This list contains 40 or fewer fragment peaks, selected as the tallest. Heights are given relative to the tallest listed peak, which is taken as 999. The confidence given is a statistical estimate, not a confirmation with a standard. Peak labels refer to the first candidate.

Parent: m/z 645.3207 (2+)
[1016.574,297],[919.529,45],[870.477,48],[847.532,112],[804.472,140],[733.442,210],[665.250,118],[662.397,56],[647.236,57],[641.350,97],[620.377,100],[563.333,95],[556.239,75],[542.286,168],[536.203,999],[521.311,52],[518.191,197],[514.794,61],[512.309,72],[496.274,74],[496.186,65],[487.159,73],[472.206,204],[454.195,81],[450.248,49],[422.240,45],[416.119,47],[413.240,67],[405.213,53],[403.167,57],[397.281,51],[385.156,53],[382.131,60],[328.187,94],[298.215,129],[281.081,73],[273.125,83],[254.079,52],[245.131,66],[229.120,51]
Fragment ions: 281.081 y2; 298.215 b3; 328.187 int LVD; 382.131 y3; 397.281 b4; 403.167 int PGTM(ox); 472.206 y5-CH4SO; 512.309 b5; 518.191 y5-H2O; 536.203 y5; 647.236 y6-H2O; 665.250 y6
Peptide call: AILVDLEPGTM(ox)D
Probability correct: 95%
Modifications: oxidation on M11
Molecular formula: C55H92N12O21S
Monoisotopic mass: 1288.6221 Da
Mass error: +3.7 ppm
Intensity explained: 47%
Cleavages seen: 7 of 11

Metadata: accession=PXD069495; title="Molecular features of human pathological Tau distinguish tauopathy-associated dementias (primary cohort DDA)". The origin of the sample is Homo sapiens. enzyme=trypsin. Mass spectrometer used: timsTOF Pro.